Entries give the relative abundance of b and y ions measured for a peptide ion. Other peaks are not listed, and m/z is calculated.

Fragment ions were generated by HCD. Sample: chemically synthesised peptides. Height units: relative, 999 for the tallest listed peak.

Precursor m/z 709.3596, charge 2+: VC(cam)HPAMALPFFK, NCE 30
147.113	105 [y1]
260.106	87 [b2]
294.181	244 [y2]
397.165	470 [b3]
440.712	15 [b8++]
441.250	39 [y3]
489.238	41 [b9++]
511.281	110 [y9++]
538.302	656 [y4]
565.255	45 [b5]
579.810	337 [y10++]
651.386	57 [y5]
659.825	123 [y11++]
696.296	39 [b6]
722.424	60 [y6]
767.333	140 [b7]
853.464	92 [y7]
880.417	280 [b8]
924.501	145 [y8]
1021.554	999 [y9]
1124.538	73 [b10]
1158.613	124 [y10]
1271.606	13 [b11]

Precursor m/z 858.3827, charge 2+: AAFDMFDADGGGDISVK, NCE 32
143.081	328 [b2]
147.113	253 [y1]
290.150	181 [b3]
333.213	393 [y3]
405.177	461 [b4]
446.297	330 [y4]
536.217	212 [b5]
675.367	213 [y7]
732.389	740 [y8]
847.416	530 [y9]
918.453	702 [y10]
1033.480	951 [y11]
1180.548	999 [y12]
1311.589	245 [y13]
1426.615	321 [y14]

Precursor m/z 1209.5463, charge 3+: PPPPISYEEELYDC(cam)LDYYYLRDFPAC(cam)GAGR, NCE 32
175.119	143 [y1]
195.113	584 [b2]
360.199	73 [y4]
688.320	200 [y7]
835.388	792 [y8]
854.899	999 [y14++]
950.415	118 [y9]
1048.969	492 [y17++]
1106.483	132 [y18++]
1139.526	291 [b10]
1188.015	184 [y19++]
1244.557	182 [y20++]
1309.078	124 [y21++]
1373.599	131 [y22++]
1563.168	120 [y25++]
1668.237	135 [y27++]
1708.790	144 [y14]
1716.763	124 [y28++]
1726.760	72 [b29++]

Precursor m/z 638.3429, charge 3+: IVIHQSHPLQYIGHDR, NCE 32
175.119	747 [y1]
213.160	999 [b2]
290.146	75 [y2]
408.230	188 [b7++]
427.205	87 [y3]
456.756	142 [b8++]
463.303	100 [b4]
484.226	655 [y4]
501.262	95 [y8++]
513.298	151 [b9++]
549.788	607 [y9++]
577.327	262 [b10++]
591.361	107 [b5]
597.310	428 [y5]
618.318	173 [y10++]
658.859	90 [b11++]
661.834	174 [y11++]
678.393	145 [b6]
725.863	359 [y12++]
760.374	583 [y6]
794.392	785 [y13++]
815.452	329 [b7]
850.934	715 [y14++]
888.432	765 [y7]
900.469	71 [y15++]
1001.516	171 [y8]
1098.569	768 [y9]
1235.628	68 [y10]
1322.660	179 [y11]

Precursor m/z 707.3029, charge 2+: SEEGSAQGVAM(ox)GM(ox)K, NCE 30
147.113	95 [y1]
217.082	950 [b2]
294.148	39 [y2]
346.124	258 [b3]
351.170	318 [y3]
403.146	130 [b4]
427.199	41 [y8++]
462.717	32 [y9++]
490.178	109 [b5]
498.205	248 [y4]
506.234	59 [y10++]
534.744	48 [y11++]
561.215	105 [b6]
569.242	604 [y5]
599.266	141 [y12++]
663.787	37 [y13++]
668.311	122 [y6]
689.274	107 [b7]
725.332	999 [y7]
746.295	51 [b8]
845.364	64 [b9]
853.391	384 [y8]
916.401	27 [b10]
924.428	393 [y9]
1011.460	194 [y10]
1068.481	372 [y11]
1197.524	192 [y12]
1267.493	28 [b13]